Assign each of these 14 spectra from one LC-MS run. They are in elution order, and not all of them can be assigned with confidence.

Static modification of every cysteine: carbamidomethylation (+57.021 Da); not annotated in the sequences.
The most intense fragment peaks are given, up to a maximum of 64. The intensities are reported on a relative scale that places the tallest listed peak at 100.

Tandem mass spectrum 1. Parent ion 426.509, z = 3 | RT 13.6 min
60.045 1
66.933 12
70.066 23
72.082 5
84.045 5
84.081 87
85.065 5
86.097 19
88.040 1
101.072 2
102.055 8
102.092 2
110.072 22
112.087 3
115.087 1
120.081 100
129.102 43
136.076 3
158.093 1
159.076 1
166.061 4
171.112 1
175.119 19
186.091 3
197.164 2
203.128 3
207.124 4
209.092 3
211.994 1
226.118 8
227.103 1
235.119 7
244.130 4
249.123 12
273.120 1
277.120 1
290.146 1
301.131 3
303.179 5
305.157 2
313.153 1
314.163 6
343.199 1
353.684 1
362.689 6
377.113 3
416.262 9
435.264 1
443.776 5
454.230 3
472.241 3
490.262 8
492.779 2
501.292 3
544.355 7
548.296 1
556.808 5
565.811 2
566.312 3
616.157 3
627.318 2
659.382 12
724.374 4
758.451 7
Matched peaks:
273.12  b3
102.06  y1-H2O
60.05  immonium S
84.05  immonium Q-NH3
88.04  immonium D
101.07  immonium Q
120.08  immonium F
Candidate peptides:
1. TNGDFFQSM(+15.99)NT: toss-up, 60%

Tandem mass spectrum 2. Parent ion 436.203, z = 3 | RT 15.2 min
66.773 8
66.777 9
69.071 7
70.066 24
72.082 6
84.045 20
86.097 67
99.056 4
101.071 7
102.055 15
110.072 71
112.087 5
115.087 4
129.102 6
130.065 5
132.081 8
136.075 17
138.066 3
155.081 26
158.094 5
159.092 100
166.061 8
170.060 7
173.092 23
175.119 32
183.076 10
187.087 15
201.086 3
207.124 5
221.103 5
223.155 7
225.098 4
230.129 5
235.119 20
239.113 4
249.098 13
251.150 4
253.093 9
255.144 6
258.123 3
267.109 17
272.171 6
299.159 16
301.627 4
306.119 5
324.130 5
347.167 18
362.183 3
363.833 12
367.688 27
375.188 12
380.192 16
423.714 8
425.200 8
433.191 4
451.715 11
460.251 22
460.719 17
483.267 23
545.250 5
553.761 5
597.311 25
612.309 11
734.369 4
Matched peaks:
175.12  y1
347.17  y3
460.25  y4
597.31  y5
299.16  y5++
734.37  y6
367.69  y6++
425.20  y7++
460.72  y8++
553.76  y9++
201.09  b2
158.09  y1-NH3
451.72  y8-H2O++
545.25  y9-NH3++
183.08  b2-H2O
102.06  a1
173.09  a2
223.16  HL-CO internal
225.10  DH-CO internal
230.13  AW-CO internal
251.15  HL internal
253.09  DH internal
258.12  AW internal
324.13  ADH internal
84.05  immonium E-H2O
86.10  immonium L/I
110.07  immonium H
112.09  immonium R-NH3
159.09  immonium W
Candidate peptides:
1. EAWADHHLGDR: near certain, 99%

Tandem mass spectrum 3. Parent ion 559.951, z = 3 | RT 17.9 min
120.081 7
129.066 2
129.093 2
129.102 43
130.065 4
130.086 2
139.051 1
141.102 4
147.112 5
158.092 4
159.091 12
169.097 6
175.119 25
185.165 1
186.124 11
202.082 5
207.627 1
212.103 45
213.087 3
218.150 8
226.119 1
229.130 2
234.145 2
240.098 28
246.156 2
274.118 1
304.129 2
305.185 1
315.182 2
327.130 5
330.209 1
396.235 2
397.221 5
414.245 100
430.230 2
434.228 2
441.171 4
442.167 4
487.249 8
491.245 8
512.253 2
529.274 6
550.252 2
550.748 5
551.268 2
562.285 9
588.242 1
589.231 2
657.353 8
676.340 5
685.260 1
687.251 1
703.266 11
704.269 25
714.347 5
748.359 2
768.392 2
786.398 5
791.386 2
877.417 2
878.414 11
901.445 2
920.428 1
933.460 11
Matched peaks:
147.11  y1
234.15  y2
305.19  y3
434.23  y4
491.25  y5
562.29  y6
748.36  y7
920.43  y9
129.10  y1-H2O
130.09  y1-NH3
714.35  b14-NH3++
159.09  immonium W
Candidate peptides:
1. TKDKTIAGDWAGEASK: very likely, 90%
Likely also present: GKFEGLGPDAK (2+, m/z 559.80): b2 186.12, y2 218.15, y4 430.23, y5 487.25, y7 657.35, y8 786.40, b9 901.45

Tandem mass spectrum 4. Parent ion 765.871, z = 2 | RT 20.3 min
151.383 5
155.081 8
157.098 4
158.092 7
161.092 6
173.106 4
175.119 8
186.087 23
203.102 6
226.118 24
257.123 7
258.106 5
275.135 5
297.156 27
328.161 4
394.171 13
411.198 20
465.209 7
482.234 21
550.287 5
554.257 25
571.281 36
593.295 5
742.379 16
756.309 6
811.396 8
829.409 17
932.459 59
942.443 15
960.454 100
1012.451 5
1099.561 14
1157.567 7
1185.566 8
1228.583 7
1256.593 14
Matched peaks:
161.09  y2
275.14  y3
571.28  y7
742.38  b7
829.41  b8
960.45  b9
1185.57  b12
593.30  b12++
1256.59  b13
257.12  y3-H2O
258.11  y3-NH3
328.16  y4-H2O
554.26  y7-NH3
811.40  b8-H2O
942.44  b9-H2O
932.46  a9
1157.57  a12
155.08  PG internal
158.09  AN-CO internal
186.09  AN internal
226.12  PGA internal
297.16  PGAA internal
411.20  PGAAN internal
482.23  PGAANA internal
Candidate peptides:
1. NRVTAAESMPGAANAA: very likely, 90%

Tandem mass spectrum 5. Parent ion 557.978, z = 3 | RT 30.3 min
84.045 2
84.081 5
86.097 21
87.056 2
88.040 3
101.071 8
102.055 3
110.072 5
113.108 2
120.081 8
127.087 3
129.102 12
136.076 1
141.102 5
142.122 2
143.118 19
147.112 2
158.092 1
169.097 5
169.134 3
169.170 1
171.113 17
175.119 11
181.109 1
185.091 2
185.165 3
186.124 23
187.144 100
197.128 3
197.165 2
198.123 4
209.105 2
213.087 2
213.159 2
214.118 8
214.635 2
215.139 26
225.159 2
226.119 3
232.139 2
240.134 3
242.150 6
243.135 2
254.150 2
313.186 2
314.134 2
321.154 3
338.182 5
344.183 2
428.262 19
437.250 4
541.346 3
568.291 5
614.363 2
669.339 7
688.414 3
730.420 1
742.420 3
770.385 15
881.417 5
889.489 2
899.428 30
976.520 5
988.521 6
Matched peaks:
175.12  y1
232.14  y2
428.26  y4
214.64  y4++
541.35  y5
688.41  y6
988.52  y9
171.11  b2
242.15  b3
158.09  y1-NH3
143.12  a2
254.15  PVG internal
84.05  immonium E-H2O
84.08  immonium K-NH3
86.10  immonium L/I
87.06  immonium N
102.06  immonium E
120.08  immonium F
Candidate peptides:
1. VAAVTNKGNEFIPVGR: near certain, 99%
Likely also present: TLETTMVYR (2+, m/z 557.28): b2 215.14, y2 338.18, b3 344.18, y3 437.25, y4 568.29, y5 669.34, y6 770.39, y7 899.43

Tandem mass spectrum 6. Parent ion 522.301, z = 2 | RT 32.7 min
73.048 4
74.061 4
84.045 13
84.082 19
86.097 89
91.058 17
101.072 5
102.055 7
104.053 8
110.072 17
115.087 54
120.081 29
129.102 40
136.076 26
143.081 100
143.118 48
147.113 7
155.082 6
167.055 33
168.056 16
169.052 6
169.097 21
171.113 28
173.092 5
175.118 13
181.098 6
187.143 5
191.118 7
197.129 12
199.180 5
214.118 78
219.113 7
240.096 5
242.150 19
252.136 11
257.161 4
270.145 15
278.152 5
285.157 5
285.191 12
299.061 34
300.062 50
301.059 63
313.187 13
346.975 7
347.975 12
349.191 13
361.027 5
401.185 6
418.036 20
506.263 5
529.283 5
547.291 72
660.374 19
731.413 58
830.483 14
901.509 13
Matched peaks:
147.11  y1
278.15  y2
349.19  y3
547.29  y5
660.37  y6
731.41  y7
830.48  y8
901.51  y9
143.08  b2
214.12  b3
313.19  b4
129.10  y1-H2O
529.28  y5-H2O
115.09  a2
285.19  a4
143.12  AV-CO internal
155.08  TA-H2O internal
171.11  AV internal
173.09  TA internal
242.15  AAV internal
252.14  PTA-H2O internal
270.15  PTA internal
401.19  PTAM internal
74.06  immonium T
84.08  immonium K-NH3
86.10  immonium L/I
104.05  immonium M
Candidate peptides:
1. AAAVALPTAMK: near certain, 99%

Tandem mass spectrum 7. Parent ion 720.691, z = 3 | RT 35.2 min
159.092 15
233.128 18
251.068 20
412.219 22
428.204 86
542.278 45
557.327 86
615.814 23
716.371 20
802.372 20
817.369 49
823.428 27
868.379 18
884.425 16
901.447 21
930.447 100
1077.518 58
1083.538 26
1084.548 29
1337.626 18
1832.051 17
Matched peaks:
557.33  y5
823.43  y7
412.22  y7++
1083.54  y9
542.28  y9++
615.81  y10++
817.37  b7
930.45  b8
1077.52  b9
1337.63  b11
802.37  b13++
1084.55  y9 M+1
Candidate peptides:
1. ETSDREVIFPYHEPLAEK: very likely, 90%

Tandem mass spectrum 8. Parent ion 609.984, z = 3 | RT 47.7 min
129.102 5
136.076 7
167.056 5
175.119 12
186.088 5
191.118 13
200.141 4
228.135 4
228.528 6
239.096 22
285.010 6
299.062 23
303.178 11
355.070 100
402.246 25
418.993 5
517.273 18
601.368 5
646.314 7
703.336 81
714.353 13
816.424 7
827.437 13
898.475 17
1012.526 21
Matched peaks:
175.12  y1
303.18  y3
402.25  y4
517.27  y5
646.31  y6
703.34  y7
816.42  y8
714.35  b7
827.44  b8
898.48  b9
1012.53  b10
191.12  a2
186.09  AN internal
200.14  NI-CO internal
228.14  NI internal
Candidate peptides:
1. AFASHSLLANIGEDVAGR: near certain, 99%

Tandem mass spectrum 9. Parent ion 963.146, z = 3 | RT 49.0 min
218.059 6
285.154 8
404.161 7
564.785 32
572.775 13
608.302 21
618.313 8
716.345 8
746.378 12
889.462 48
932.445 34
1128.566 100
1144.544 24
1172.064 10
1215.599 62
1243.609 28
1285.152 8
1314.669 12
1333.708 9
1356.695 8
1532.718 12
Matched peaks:
618.31  y6
746.38  y7
932.45  y9
1128.57  y11
564.79  y11++
1215.60  y12
608.30  y12++
1314.67  y13
285.15  b3
716.35  b7
1144.54  b11
572.78  b11++
1243.61  b12
1356.70  b13
218.06  GC internal
404.16  GCVS internal
Candidate peptides:
1. NGLDTSKVDDVVLGCVSPVGEQGSDIAR: very likely, 90%

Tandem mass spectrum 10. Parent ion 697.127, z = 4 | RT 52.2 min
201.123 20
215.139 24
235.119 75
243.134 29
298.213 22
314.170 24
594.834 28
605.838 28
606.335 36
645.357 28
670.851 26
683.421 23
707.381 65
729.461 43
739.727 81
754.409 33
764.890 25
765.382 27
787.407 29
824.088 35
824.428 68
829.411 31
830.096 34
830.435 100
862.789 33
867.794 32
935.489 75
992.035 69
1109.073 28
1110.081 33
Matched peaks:
729.46  y7
594.83  y11++
645.36  y12++
754.41  y14++
935.49  y17++
992.04  y18++
707.38  y19+++
739.73  y20+++
830.10  y23+++
867.79  y24+++
298.21  b3
215.14  TL internal
235.12  PH internal
243.13  IE internal
314.17  IEA internal
Candidate peptides:
1. ALIEAAPHLYAQFATHNAHTLAAVVR: very likely, 90%

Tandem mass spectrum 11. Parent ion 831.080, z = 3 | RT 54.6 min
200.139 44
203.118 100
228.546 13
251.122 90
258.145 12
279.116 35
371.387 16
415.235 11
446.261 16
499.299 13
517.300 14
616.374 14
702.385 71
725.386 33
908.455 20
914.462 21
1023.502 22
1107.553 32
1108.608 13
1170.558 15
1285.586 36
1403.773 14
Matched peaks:
446.26  y4
517.30  y5
616.37  y6
908.46  y8
1023.50  y9
1170.56  y10
1285.59  y11
914.46  y16++
279.12  b2
258.15  y2-H2O
251.12  a2
200.14  AK internal
415.24  PFVA internal
Candidate peptides:
1. FMGEAKPFVAKDFDEYVAGLEK: very likely, 90%

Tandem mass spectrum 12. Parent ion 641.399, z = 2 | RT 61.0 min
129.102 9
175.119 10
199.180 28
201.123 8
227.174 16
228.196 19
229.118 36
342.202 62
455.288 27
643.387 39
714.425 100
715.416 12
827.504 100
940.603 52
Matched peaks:
175.12  y1
643.39  y6
714.43  y7
827.50  y8
940.60  y9
229.12  b2
342.20  b3
455.29  b4
201.12  a2
199.18  IL-CO internal
227.17  IL internal
Candidate peptides:
1. IDILIANAGILR: near certain, 99%

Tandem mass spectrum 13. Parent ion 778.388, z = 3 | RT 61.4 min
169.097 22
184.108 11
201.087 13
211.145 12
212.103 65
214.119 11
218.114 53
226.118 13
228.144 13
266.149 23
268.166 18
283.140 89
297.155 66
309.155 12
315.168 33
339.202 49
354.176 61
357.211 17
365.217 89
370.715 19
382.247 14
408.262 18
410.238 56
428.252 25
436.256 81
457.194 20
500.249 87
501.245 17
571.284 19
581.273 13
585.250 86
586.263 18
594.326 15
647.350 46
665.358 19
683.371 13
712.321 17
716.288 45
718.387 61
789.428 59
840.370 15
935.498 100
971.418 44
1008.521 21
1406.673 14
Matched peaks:
218.11  y2
500.25  y5
571.28  y6
935.50  y10
214.12  b3
315.17  b4
428.25  b5
683.37  b8
1008.52  b11
201.09  y2-NH3
297.16  b4-H2O
410.24  b5-H2O
594.33  b7-H2O
665.36  b8-H2O
266.15  APP internal
268.17  PAV internal
283.14  APN internal
339.20  PAVA internal
354.18  APNA internal
365.22  PPAV internal
436.26  PPAVA internal
457.19  PPMM internal
581.27  PSAPPM internal
585.25  PPMMQ internal
Candidate peptides:
1. AAATLPSAPPMMQMPPAVAPNAAQ: very likely, 90%

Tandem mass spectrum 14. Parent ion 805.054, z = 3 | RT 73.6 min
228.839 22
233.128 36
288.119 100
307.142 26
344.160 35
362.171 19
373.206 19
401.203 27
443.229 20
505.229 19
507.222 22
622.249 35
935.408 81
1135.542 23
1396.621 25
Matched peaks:
307.14  y2
507.22  y4
622.25  y5
935.41  y8
288.12  b3
401.20  b4
373.21  a4
344.16  PYT-H2O internal
362.17  PYT internal
505.23  LDFE internal
Candidate peptides:
1. SAEILDFEIPYTVAEIDEACK: very likely, 90%

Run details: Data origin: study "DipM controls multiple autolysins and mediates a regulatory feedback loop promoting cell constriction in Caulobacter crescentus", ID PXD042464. The sample originates from Caulobacter vibrioides. The study maps protein interaction partners of the cell-division regulator DipM and its autolysin targets in Caulobacter crescentus by crosslinking co-immunoprecipitation and mass spectrometry. These runs belong to the SdpA-FLAG bait experiment, in which the FLAG-tagged lytic transglycosylase SdpA is compared with an untagged SdpA control strain. Experimental condition: strain: NA1000 derivative; material: cells; extract: anti-FLAG co-immunoprecipitation after formaldehyde crosslinking. Digestion enzyme: trypsin. Instrument and fragmentation method: Q Exactive Plus, HCD.